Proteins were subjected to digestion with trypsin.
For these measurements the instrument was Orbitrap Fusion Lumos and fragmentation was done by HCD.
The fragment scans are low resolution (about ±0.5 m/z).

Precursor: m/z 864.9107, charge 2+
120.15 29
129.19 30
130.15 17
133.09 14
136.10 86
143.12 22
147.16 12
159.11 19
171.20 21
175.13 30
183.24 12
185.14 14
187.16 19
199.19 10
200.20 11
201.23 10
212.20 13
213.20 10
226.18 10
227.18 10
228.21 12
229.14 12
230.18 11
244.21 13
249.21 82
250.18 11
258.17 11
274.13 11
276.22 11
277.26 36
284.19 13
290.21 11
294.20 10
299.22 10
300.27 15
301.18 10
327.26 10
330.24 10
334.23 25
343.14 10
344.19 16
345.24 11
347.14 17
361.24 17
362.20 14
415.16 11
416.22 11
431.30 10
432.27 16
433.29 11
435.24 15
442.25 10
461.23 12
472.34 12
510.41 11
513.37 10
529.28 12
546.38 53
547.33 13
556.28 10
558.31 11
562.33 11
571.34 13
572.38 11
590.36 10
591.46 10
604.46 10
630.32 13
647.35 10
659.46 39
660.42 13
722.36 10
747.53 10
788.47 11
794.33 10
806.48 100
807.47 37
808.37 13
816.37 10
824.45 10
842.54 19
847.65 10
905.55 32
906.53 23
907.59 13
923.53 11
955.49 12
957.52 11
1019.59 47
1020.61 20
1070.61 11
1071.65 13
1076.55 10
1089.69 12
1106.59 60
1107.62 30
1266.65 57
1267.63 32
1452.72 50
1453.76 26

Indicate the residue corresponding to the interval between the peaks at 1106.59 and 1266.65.
Spacing 160.06 -> cysteine (C) with carbamidomethylation, residue mass 160.03.

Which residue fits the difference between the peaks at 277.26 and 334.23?
The residue mass of glycine (G) is 57.02, which matches the gap of 56.97.

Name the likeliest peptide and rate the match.
YLGEC(cam)SNVFINAWR (confident)

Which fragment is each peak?
120.15 immonium F
159.11 immonium W
175.13 y1
249.21 a2
277.26 b2
334.23 b3
344.19 y2-NH3
361.24 y2
432.27 y3
435.24 a4
510.41 y8++
529.28 y4-NH3
546.38 y4
547.33 y4 isotope
659.46 y5
660.42 y5 isotope
788.47 y6-H2O
806.48 y6
807.47 y6 isotope
824.45 b7
905.55 y7
906.53 y7 isotope
923.53 b8
1019.59 y8
1020.61 y8 isotope
1070.61 b9
1106.59 y9
1107.62 y9 isotope
1266.65 y10
1267.63 y10 isotope
1452.72 y12
1453.76 y12 isotope

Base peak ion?
You are looking at y6 at m/z 806.48, which corresponds to the last 6 residues (FINAWR), charge 1+.